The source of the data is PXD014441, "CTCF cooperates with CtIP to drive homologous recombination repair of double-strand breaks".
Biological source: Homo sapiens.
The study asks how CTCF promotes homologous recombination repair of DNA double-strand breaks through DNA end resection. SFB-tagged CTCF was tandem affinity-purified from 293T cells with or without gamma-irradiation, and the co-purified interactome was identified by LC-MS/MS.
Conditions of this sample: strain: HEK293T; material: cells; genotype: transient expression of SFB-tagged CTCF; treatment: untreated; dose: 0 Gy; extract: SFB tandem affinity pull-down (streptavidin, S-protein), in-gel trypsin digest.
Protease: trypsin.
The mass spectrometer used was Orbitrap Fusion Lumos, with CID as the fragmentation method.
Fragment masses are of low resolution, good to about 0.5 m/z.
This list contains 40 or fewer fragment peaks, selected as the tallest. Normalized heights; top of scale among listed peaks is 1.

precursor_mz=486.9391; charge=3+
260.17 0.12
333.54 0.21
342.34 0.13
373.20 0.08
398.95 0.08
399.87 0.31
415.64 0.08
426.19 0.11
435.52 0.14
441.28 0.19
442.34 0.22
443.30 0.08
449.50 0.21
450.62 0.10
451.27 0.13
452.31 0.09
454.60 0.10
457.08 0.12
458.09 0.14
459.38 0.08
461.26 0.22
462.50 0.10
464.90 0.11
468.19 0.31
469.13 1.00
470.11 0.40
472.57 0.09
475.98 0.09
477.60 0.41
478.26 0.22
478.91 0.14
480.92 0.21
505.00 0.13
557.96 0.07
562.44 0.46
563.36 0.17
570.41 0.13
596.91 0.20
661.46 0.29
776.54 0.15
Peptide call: LQTGGIIDTVTGQR
Estimated confidence: 50%
Other contenders: YGVNPGPIVGTTRK, 25%; something else, 25%
The fragments do not clearly separate these candidates.
Marked peaks for the leading candidate:
260.17 0.12 "unassigned"
333.54 0.21 "unassigned"
342.34 0.13 "b7^2 or y3-18"
373.20 0.08 "unassigned"
398.95 0.08 "unassigned"
399.87 0.31 "b8^2"
415.64 0.08 "unassigned"
426.19 0.11 "unassigned"
435.52 0.14 "unassigned"
441.28 0.19 "unassigned"
442.34 0.22 "unassigned"
443.30 0.08 "unassigned"
449.50 0.21 "unassigned"
450.62 0.10 "unassigned"
451.27 0.13 "unassigned"
452.31 0.09 "unassigned"
454.60 0.10 "unassigned"
457.08 0.12 "unassigned"
458.09 0.14 "unassigned"
459.38 0.08 "unassigned"
461.26 0.22 "y4"
462.50 0.10 "unassigned"
464.90 0.11 "unassigned"
468.19 0.31 "unassigned"
469.13 1.00 "unassigned"
470.11 0.40 "unassigned"
472.57 0.09 "unassigned"
475.98 0.09 "unassigned"
477.60 0.41 "unassigned"
478.26 0.22 "unassigned"
478.91 0.14 "unassigned"
480.92 0.21 "unassigned"
505.00 0.13 "unassigned"
557.96 0.07 "unassigned"
562.44 0.46 "unassigned"
563.36 0.17 "unassigned"
570.41 0.13 "b6"
596.91 0.20 "unassigned"
661.46 0.29 "y6"
776.54 0.15 "y7"